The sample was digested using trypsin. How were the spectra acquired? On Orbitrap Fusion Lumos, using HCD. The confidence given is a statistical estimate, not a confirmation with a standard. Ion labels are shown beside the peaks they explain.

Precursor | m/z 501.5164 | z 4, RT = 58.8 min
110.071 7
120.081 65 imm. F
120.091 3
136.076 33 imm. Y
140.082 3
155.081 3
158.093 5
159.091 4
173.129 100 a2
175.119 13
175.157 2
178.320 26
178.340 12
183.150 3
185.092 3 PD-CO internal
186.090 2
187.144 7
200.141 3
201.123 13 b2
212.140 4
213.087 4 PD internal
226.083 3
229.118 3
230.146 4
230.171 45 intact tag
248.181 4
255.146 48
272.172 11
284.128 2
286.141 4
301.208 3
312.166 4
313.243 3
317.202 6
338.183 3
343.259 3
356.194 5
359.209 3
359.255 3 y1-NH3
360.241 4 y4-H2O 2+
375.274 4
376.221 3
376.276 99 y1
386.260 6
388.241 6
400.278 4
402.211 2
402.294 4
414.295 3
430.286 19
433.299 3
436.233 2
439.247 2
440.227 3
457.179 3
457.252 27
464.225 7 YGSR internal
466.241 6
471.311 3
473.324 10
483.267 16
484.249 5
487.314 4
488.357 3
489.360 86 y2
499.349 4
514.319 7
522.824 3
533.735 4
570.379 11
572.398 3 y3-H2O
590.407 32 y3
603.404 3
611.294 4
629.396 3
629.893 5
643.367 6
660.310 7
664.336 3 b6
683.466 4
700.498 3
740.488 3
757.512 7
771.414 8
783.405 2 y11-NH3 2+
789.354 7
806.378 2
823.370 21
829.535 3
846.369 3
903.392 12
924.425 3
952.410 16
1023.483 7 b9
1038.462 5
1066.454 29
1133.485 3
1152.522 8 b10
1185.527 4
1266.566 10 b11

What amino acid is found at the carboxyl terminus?
K, that is, lysine.

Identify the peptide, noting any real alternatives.
- SIYGSRFPDENFTLK(+229.16) | 0.99

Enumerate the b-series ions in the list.
b2, b6, b9, b10 and b11.